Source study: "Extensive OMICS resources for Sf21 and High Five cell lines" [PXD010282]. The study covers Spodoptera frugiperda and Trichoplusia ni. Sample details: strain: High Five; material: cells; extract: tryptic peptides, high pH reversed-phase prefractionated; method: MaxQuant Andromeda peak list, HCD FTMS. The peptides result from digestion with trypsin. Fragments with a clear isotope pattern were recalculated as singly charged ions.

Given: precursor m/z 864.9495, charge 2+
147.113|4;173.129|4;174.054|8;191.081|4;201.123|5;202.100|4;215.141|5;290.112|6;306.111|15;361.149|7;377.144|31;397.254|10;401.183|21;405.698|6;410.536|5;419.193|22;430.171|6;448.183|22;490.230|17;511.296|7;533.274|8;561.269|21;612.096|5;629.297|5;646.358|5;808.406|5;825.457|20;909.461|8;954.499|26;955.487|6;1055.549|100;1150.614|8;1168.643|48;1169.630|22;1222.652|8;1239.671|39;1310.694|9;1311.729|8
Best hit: ISW[+31.9898]AALTESVQNHIK
Confidence: 90%
Competing matches: -
Chemical formula: C76H121N21O25; Error: +0.1 ppm; From protein: thioredoxin-disulfide reductase (NADPH) (LOC113504568, A0A7E5WPX5); Position in protein: 133-147; Organism: Trichoplusia ni; Residues whose order the peaks leave open: S9-Q11, H13-I14
Ions assigned:
  147.113 y1
  173.129 a2
  201.123 b2
  215.141 int LT
  290.112 int W[+31.9898]A
  306.111 int SW[+31.9898]
  361.149 int W[+31.9898]AA
  377.144 int SW[+31.9898]A
  397.254 y3
  401.183 b3-H2O
  419.193 b3
  448.183 int SW[+31.9898]AA
  490.230 b4
  511.296 y4
  533.274 a5
  561.269 b5
  808.406 y14++
  825.457 y7
  954.499 y8
  1055.549 y9
  1150.614 y10-H2O
  1168.643 y10
  1222.652 y11-NH3
  1239.671 y11
  1310.694 y12